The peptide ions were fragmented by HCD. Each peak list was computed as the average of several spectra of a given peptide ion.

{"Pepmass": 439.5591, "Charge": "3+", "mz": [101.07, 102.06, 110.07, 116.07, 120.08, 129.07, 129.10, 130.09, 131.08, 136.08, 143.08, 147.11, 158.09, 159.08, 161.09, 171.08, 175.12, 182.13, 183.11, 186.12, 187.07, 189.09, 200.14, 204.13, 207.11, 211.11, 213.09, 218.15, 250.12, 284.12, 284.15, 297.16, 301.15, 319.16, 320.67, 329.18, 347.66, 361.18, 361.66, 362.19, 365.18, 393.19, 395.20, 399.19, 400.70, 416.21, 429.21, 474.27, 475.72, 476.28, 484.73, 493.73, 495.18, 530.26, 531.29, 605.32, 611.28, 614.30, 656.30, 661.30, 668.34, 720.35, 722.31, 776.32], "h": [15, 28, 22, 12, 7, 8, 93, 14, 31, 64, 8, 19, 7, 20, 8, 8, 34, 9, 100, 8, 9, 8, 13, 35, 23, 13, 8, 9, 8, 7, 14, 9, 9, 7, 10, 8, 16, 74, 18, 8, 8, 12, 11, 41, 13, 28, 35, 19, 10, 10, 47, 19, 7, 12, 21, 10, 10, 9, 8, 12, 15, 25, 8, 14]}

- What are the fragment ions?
  129.10 (y1-H2O), 130.09 (y1-NH3), 147.11 (y1), 186.12 (b2), 204.13 (y2), 284.12 (b3-NH3), 301.15 (b3), 416.21 (y4), 530.26 (y5), 661.30 (y6)

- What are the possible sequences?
  KGDLKNMNPDGK - 99%

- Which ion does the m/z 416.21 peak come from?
  It is y4 at m/z 416.21: the last 4 residues (PDGK), charge 1+.

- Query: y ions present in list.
  y1, y2, y4, y5 and y6.